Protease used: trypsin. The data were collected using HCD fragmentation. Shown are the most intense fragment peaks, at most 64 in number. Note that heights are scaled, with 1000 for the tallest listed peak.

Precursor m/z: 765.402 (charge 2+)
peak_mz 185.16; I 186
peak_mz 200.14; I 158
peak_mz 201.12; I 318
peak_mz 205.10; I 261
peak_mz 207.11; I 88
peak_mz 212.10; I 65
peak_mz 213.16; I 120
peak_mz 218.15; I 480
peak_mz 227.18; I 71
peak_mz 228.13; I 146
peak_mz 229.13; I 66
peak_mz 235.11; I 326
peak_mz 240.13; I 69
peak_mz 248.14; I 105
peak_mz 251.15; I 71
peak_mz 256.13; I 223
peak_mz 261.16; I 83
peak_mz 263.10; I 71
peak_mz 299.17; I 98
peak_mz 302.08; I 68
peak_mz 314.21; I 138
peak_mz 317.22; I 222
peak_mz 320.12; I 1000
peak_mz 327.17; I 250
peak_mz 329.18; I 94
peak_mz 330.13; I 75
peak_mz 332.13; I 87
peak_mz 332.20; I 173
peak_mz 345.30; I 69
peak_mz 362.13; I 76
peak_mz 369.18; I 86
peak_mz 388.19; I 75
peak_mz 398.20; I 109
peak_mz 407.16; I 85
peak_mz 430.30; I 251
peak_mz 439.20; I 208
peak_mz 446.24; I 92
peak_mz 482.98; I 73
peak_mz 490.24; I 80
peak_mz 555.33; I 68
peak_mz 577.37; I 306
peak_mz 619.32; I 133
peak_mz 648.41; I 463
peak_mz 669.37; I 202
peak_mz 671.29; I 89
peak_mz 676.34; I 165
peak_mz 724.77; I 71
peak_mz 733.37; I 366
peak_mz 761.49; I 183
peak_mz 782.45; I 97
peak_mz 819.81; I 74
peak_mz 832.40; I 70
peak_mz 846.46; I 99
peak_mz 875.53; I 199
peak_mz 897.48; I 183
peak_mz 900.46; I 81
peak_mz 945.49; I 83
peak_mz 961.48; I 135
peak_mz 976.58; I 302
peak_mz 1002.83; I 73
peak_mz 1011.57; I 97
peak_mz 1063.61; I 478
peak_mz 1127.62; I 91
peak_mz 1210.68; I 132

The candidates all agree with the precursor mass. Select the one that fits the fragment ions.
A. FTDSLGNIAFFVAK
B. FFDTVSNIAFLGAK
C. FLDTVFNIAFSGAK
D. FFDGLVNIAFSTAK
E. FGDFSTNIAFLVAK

The answer is E. Number of matched b and y ions: 2 for A, 1 for B, 2 for C, 2 for D and 12 for E.

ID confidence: almost certain, 99%
Identified fragments: b3+ (320.12); y2+ (218.15); y10+ (1063.61); y6+ (648.41); int FS (235.11); y2-NH3+ (201.12); y5+ (577.37); y9+ (976.58); b2+ (205.10); y4+ (430.30); y3+ (317.22); y8+ (875.53); int LV-CO (185.16); y7+ (761.49); int IAF (332.20); y2-H2O+ (200.14); int NI (228.13); y11+ (1210.68); int LV (213.16); int NIA (299.17); int TNI (329.18); int NIAF (446.24); int FS-CO (207.11); int GDFS (407.16); int FL (261.16); int DF (263.10)
Further peaks fit a co-eluting peptide: ADVTFEEAIENIDIGGPSM(+15.99)LR/3 at m/z 765.04, with y5+ (619.32); y6+ (676.34); y7+ (733.37); y9+ (961.48)